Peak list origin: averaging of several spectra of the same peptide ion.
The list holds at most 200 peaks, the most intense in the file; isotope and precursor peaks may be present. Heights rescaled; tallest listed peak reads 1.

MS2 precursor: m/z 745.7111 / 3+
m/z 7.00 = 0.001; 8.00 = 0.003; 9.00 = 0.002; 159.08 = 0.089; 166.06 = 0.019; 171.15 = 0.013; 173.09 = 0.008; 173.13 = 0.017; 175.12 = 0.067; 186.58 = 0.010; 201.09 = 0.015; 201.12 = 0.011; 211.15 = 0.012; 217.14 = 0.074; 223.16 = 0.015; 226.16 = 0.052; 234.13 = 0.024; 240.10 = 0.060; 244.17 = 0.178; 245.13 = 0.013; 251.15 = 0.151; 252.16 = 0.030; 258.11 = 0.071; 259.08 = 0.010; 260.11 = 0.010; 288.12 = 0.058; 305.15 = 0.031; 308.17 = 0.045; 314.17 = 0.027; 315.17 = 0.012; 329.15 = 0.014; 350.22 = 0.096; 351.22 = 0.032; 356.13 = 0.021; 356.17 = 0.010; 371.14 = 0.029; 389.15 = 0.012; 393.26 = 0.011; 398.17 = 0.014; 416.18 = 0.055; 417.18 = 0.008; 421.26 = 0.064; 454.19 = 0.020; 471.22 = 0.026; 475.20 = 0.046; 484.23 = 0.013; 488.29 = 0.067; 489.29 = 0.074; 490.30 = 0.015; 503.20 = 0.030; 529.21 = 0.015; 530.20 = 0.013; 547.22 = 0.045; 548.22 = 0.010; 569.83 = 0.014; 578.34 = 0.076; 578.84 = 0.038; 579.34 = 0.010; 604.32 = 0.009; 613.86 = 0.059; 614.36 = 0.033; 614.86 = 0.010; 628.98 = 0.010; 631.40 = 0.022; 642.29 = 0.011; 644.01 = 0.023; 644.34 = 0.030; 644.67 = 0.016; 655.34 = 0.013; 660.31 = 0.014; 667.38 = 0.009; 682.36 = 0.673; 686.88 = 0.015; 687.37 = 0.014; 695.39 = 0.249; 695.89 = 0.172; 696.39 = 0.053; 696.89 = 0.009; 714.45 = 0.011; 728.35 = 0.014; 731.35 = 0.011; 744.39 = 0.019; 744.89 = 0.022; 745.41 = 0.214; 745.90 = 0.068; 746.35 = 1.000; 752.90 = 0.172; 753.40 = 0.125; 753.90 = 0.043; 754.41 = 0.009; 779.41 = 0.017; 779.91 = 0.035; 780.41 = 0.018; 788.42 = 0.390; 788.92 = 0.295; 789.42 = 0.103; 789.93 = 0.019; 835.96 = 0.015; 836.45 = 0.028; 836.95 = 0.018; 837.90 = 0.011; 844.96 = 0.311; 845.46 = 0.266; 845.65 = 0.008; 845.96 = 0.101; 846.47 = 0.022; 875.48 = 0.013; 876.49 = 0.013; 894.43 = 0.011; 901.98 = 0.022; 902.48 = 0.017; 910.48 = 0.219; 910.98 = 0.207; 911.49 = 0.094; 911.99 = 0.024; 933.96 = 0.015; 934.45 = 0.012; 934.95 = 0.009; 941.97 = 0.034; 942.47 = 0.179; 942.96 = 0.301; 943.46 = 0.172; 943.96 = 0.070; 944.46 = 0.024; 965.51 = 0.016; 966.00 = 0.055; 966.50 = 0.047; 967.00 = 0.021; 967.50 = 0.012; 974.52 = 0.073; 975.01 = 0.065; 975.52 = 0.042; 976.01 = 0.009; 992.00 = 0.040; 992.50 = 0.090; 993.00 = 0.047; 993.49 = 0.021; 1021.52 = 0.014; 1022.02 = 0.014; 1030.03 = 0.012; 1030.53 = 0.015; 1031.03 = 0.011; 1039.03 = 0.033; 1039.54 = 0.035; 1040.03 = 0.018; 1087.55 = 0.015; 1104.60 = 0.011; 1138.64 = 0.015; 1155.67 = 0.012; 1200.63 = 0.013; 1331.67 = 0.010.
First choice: SAEQMLADYAPLNKVDSARR [99%]
Modified residues: none
Calculated monoisotopic mass: 2234.1114 Da
Share of listed intensity explained: 51%
Bond coverage: 12 of 19
From protein: Ribosomal RNA small subunit methyltransferase C (rsmC, P39406)
Species: Escherichia coli
Peak identities: y1 175.12 | y4 489.29 | y5 604.32 | y10 1155.67 | y10^2+ 578.34 | y11^2+ 613.86 | y12^2+ 695.39 | y13^2+ 752.90 | y14^2+ 788.42 | y15^2+ 844.96 | y16^2+ 910.48 | y17^2+ 974.52 | y18^2+ 1039.03 | b2 159.08 | b3 288.12 | b4 416.18 | b5 547.22 | b6 660.31 | b7 731.35 | y10-NH3 1138.64 | y10-NH3^2+ 569.83 | y12-NH3^2+ 686.88 | y14-H2O^2+ 779.41 | y14-NH3^2+ 779.91 | y15-H2O^2+ 835.96 | y15-NH3^2+ 836.45 | y16-NH3^2+ 901.98 | y17-H2O^2+ 965.51 | y17-NH3^2+ 966.00 | y18-H2O^2+ 1030.03 | b4-H2O 398.17 | b5-H2O 529.21 | b5-NH3 530.20 | b6-H2O 642.29 | AE-CO internal 173.09 | AE internal 201.09 | PL internal 211.15 | ML-CO internal 217.14 | EQ-H2O internal 240.10 | ML internal 245.13 | EQ internal 258.11 | QM internal 260.11 | AEQ internal 329.15 | EQM-H2O internal 371.14 | EQM internal 389.15 | PLNKVD internal 667.38 | b4 isotope 417.18 | y4 isotope 490.30 | b5 isotope 548.22 | y10^2+ isotope 578.84 | y10^2+ 2nd isotope 579.34 | y11^2+ isotope 614.36 | y11^2+ 2nd isotope 614.86 | y12^2+ isotope 695.89 | y12^2+ 2nd isotope 696.39 | y12^2+ 3rd isotope 696.89 | y13^2+ isotope 753.40 | y13^2+ 2nd isotope 753.90 | y13^2+ 3rd isotope 754.41 | y14-NH3^2+ isotope 780.41 | y14^2+ isotope 788.92 | y14^2+ 2nd isotope 789.42 | y14^2+ 3rd isotope 789.93 | y15-NH3^2+ isotope 836.95 | y15^2+ isotope 845.46 | y15^2+ 2nd isotope 845.96 | y15^2+ 3rd isotope 846.47 | y16-NH3^2+ isotope 902.48 | y16^2+ isotope 910.98 | y16^2+ 2nd isotope 911.49 | y16^2+ 3rd isotope 911.99 | y17-NH3^2+ isotope 966.50 | y17-NH3^2+ 2nd isotope 967.00 | y17-NH3^2+ 3rd isotope 967.50 | y17^2+ isotope 975.01 | y17^2+ 2nd isotope 975.52 | y17^2+ 3rd isotope 976.01 | y18-H2O^2+ isotope 1030.53 | y18-H2O^2+ 2nd isotope 1031.03 | y18^2+ isotope 1039.54 | y18^2+ 2nd isotope 1040.03

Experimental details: Taxonomy: Escherichia coli. Ions fragmented via HCD.